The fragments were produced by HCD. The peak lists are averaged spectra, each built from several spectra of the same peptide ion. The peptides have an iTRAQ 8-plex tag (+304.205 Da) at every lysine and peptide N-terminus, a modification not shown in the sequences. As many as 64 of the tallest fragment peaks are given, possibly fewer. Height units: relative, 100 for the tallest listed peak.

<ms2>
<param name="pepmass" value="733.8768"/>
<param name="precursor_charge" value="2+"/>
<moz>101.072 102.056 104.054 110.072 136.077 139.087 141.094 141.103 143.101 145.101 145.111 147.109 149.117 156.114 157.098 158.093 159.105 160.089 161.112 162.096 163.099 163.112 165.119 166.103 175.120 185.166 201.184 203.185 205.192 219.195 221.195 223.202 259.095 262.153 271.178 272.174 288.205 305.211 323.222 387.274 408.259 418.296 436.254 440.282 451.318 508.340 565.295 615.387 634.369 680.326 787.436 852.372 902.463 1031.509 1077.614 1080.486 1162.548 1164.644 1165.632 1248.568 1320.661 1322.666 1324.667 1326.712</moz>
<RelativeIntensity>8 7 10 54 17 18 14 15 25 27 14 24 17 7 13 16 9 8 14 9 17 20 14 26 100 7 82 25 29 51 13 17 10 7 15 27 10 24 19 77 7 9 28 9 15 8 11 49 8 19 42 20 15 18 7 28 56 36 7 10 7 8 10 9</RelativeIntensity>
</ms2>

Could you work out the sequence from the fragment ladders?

A neutral mass of 1465.739 Da follows from the precursor at m/z 733.8768 with charge 2+.

From the C-terminus, the y series, with water plus one proton (19.018) as its origin:
y1 175.120: +156.102 = R
y2 288.205: +113.085 = L/I
y3 387.274: +99.069 = V
y5 615.387: +228.113 = a gap that may be D + L/I, or E + V, or M + P (this step gives no order)
y7 787.436: +172.049 = a gap that may be D + G (this step gives no order)
y8 902.463: +115.027 = D
y9 1031.509: +129.046 = E
Between the last y ion and the whole peptide (MH+): 435.24 = M with the terminal +304.21

b ladder as read from the N-terminus, with a proton (1.007) as the base:
b1 436.254: +435.247 = M with the terminal +304.21
b2 565.295: +129.041 = E
b3 680.326: +115.031 = D
b5 852.372: +172.046 = a gap that may be D + G (this step gives no order)
b7 1080.486: +228.114 = a gap that may be D + L/I, or E + V (this step gives no order)
Last b -> MH+ - H2O (whole peptide): 368.25 = an unread stretch

Result: MED{172.046}{228.114}VLR, incomplete where a mass is shown. L is written for L/I.

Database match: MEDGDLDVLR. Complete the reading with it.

- GD: calculated 172.048, observed 172.046
- LD: calculated 228.111, observed 228.114
The whole peptide comes to 1465.739 Da, against 1465.739 measured.

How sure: almost certain
Fragment ions: 175.120 (y1), 387.274 (y3), 615.387 (y5), 787.436 (y7), 1080.486 (b7), 436.254 (b1), 305.211 (intact tag), 852.372 (b5), 680.326 (b3), 1031.509 (y9), 158.093 (y1-NH3), 902.463 (y8), 271.178 (y2-NH3), 565.295 (b2), 104.054 (Imm-M), 288.205 (y2), 102.056 (Imm-E), 408.259 (a1)